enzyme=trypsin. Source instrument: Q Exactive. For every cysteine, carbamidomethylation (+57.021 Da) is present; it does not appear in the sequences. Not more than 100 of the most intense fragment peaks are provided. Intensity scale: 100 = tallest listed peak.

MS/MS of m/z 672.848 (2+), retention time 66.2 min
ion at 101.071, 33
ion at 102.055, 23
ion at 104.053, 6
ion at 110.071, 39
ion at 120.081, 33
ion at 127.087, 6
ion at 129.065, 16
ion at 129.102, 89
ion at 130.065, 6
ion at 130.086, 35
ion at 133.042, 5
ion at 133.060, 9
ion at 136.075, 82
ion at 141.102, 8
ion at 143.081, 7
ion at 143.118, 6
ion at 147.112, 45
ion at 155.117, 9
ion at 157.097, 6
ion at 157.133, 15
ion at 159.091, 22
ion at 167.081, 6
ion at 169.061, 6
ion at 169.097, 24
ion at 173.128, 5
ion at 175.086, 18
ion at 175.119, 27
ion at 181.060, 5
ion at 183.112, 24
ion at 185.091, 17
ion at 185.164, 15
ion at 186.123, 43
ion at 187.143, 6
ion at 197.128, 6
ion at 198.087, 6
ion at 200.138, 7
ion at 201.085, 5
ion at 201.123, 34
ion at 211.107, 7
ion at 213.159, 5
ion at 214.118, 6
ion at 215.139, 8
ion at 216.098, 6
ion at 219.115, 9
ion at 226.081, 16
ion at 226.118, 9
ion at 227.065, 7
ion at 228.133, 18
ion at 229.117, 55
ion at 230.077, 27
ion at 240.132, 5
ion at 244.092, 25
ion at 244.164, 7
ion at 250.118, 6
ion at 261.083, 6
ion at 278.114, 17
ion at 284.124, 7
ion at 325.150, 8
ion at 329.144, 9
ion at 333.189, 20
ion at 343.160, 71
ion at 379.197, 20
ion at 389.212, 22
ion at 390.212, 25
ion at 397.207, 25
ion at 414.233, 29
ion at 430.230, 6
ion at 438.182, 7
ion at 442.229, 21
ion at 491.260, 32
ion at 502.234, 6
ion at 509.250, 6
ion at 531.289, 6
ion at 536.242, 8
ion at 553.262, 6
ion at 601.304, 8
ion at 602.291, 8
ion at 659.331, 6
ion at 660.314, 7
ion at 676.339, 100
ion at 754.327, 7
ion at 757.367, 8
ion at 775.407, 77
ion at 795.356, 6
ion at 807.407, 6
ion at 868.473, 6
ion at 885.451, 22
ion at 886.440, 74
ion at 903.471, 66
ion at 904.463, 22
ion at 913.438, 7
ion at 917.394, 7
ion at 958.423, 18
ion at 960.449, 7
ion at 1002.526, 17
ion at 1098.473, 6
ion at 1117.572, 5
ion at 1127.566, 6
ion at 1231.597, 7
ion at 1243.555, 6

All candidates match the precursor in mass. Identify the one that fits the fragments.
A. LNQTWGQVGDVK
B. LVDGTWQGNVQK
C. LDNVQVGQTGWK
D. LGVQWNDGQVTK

Candidate C: LDNVQVGQTGWK. Matched fragment ions of the b and y series: 4 for A, 5 for B, 12 for C and 2 for D.

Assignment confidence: confident
Matched peaks: 676.34 (y_6), 129.10 (y_1-H2O), 775.41 (y_7), 886.44 (y_8-NH3), 343.16 (b_3), 903.47 (y_8), 229.12 (b_2), 147.11 (y_1), 186.12 (int NV-CO), 130.09 (y_1-NH3), 201.12 (a_2), 101.07 (imm. Q), 491.26 (y_4), 414.23 (a_4), 230.08 (int DN), 390.21 (y_3), 159.09 (imm. W), 885.45 (y_8-H2O), 442.23 (b_4), 333.19 (y_2), 228.13 (int VQ), 1002.53 (y_9), 329.14 (int DNV), 325.15 (b_3-H2O), 602.29 (y_5-NH3), 601.30 (y_5-H2O), 200.14 (int VQ-CO), 1231.60 (y_11), 211.11 (b_2-H2O), 553.26 (b_5-NH3), 157.10 (int VG), 214.12 (int NV)